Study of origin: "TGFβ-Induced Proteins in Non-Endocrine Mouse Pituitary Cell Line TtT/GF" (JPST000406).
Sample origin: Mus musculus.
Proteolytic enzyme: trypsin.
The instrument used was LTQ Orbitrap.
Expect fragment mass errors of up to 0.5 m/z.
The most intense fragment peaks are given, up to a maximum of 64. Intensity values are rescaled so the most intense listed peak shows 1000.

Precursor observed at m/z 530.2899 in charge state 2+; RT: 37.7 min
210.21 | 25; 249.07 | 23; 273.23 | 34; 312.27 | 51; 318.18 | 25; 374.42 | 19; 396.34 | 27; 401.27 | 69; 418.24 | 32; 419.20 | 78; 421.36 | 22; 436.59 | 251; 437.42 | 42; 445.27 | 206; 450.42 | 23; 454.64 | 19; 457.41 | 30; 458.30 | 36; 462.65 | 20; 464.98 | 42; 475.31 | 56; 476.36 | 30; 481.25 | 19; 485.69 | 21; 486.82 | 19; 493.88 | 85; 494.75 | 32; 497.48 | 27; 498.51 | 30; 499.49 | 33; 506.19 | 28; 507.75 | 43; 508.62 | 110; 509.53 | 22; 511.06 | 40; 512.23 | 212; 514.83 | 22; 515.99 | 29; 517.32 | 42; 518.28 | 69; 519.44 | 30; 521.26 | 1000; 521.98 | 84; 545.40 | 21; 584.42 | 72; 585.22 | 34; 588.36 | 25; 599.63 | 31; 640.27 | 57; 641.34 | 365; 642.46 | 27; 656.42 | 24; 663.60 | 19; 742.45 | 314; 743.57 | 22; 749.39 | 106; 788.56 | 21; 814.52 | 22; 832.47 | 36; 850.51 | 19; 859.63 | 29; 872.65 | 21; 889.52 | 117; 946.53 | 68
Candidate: LGFTGSTSVGK(+6.02) - 99%
PTMs: a heavy SILAC label on K11
Share of listed intensity explained: 56%
Bond coverage: 7 of 10
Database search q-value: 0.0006
From protein: Mitochondrial 10-formyltetrahydrofolate dehydrogenase (Aldh1l2, Q8K009)
Organism: Mus musculus
Residues the ladder does not order: S6-T7, S8-V9, G10-K11
Fragment annotation: 210.21 (y2+) | 396.34 (y4+) | 584.42 (y6+) | 641.34 (y7+) | 742.45 (y8+) | 889.52 (y9+) | 445.27 (y9++) | 946.53 (y10+) | 318.18 (b3+) | 419.20 (b4+) | 850.51 (b9+) | 401.27 (b4-H2O+) | 458.30 (b5-H2O+) | 545.40 (b6-H2O+) | 832.47 (b9-H2O+) | 521.26 (prec-H2O++) | 585.22 (y6+ M+1) | 642.46 (y7+ M+1) | 743.57 (y8+ M+1)